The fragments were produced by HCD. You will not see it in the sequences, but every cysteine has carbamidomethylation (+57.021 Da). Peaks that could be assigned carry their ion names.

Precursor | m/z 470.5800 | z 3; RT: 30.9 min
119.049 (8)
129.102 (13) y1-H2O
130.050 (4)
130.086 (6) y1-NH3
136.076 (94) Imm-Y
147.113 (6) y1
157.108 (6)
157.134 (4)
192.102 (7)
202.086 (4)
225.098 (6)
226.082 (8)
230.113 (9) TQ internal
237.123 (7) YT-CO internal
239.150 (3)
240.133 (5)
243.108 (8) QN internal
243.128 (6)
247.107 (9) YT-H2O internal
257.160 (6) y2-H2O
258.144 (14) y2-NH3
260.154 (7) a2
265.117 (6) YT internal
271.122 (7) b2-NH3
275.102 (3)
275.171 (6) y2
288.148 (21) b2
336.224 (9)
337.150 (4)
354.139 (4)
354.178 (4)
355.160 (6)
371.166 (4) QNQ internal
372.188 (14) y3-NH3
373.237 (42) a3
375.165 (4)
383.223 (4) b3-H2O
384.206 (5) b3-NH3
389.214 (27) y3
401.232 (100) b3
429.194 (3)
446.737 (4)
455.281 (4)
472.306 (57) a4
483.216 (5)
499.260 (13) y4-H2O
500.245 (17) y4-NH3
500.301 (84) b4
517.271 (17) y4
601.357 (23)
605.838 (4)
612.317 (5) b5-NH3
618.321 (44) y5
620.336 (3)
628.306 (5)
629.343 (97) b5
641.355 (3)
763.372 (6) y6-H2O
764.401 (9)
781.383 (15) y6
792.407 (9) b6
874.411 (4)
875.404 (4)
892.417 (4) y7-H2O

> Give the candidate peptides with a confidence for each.
RMLVEYTQNQK
Reliability: confident, 99%
Runners-up: n/a

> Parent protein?
Regulation of nuclear pre-mRNA domain-containing protein 1B (RPRD1B, Q9NQG5), residues 256 to 266.